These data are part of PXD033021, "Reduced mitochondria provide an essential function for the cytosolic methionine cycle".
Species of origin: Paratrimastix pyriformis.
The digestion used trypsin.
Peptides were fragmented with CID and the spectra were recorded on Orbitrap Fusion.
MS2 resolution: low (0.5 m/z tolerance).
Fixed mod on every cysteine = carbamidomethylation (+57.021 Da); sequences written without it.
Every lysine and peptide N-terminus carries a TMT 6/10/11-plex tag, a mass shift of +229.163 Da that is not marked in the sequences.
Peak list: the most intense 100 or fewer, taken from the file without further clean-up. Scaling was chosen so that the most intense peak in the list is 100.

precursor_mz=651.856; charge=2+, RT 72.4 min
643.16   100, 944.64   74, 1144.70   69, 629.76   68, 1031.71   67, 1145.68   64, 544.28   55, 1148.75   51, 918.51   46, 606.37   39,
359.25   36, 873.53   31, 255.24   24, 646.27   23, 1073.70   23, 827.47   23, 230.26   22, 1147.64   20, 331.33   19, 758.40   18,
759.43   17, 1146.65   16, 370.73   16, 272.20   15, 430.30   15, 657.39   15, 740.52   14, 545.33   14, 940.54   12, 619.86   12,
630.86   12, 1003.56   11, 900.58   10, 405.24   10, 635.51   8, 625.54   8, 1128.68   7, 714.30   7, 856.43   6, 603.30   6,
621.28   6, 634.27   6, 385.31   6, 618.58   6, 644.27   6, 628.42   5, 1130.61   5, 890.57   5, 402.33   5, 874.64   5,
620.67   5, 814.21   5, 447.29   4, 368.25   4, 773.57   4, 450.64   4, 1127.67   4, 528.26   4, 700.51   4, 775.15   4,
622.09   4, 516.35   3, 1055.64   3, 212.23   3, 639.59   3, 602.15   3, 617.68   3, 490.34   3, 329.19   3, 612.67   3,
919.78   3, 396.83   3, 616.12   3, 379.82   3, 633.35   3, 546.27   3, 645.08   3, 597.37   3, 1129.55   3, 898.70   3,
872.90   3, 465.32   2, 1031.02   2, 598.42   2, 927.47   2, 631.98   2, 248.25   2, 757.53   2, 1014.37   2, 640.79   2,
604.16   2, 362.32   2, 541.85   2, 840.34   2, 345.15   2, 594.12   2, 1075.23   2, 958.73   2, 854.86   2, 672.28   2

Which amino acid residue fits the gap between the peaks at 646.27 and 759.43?
Gap: 113.16 | Match: leucine or isoleucine (L/I) | Residue mass: 113.08

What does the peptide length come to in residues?
9 residues.

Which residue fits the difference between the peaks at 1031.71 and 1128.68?
They sit 96.97 apart, and that matches proline (P) (residue mass 97.05).

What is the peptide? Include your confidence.
1. EANITCIPR - 99%

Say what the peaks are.
272.20: y2
385.31: y3
545.33: y4
646.27: y5
759.43: y6
873.53: y7
944.64: y8
359.25: b1
430.30: b2
544.28: b3
657.39: b4
758.40: b5
918.51: b6
1031.71: b7
1128.68: b8
255.24: y2-17
368.25: y3-17
528.26: y4-17
628.42: y5-18
856.43: y7-17
927.47: y8-17
740.52: b5-18
331.33: a1
402.33: a2
516.35: a3
1003.56: a7
643.16: precursor-18(2+)
546.27: y4 isotope
874.64: y7 isotope
1129.55: b8 isotope

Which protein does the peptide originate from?
Cation-transporting ATPase 13A2 (PAPYR_2463, A0ABQ8USG8), residues 43 to 51.

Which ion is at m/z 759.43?
It is y6 at m/z 759.43: the last 6 residues (ITCIPR), charge 1+.

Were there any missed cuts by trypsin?
There are none.